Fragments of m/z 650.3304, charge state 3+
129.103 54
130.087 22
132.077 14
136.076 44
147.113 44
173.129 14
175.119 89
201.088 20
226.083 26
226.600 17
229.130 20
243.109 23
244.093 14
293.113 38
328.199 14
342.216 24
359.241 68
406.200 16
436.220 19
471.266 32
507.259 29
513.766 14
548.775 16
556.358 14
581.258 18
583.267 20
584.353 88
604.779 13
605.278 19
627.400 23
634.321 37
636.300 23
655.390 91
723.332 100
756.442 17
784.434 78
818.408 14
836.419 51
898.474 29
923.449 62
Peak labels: 129.103 is y1-H2O; 130.087 is y1-NH3; 147.113 is y1; 201.088 is int AE; 226.083 is int EN-H2O; 243.109 is int NQ; 244.093 is int EN; 328.199 is b7++; 436.220 is y3; 471.266 is b5; 507.259 is y4; 513.766 is b10++; 548.775 is b11-NH3++; 556.358 is a6; 584.353 is b6; 636.300 is y5; 655.390 is b7; 723.332 is y6; 756.442 is a8; 784.434 is b8; 818.408 is y7-H2O; 836.419 is y7; 898.474 is b9; 923.449 is y8
Rank 1: RVSAGLAENQSLSEAW[Dioxidation]AK
Confidence: very likely, 90%
Close rivals: nothing close
Precursor mass error: +2.2 ppm | Matched intensity: 65% | Bonds covered: 12 of 17 | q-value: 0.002 | Organism: Arabidopsis thaliana | Measured neutral mass: 1947.969 Da

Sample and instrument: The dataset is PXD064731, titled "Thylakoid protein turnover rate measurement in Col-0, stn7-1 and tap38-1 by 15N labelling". This sample is of Arabidopsis thaliana origin. The study asks how state transitions affect thylakoid protein turnover in Arabidopsis. In vivo 15N labelling was used to measure turnover rates in wild type Col-0 and in stn7-1 and tap38-1 knockout mutants, which are locked in State I and State II respectively. Only two wild-type runs, at labelling time points T0 and T1, are present here. Experimental condition: strain: Col-0; genotype: wild type; treatment: 15N metabolic labelling. Proteins were cut into peptides with trypsin. Fragment spectra were generated by HCD and measured on Orbitrap Exploris 240.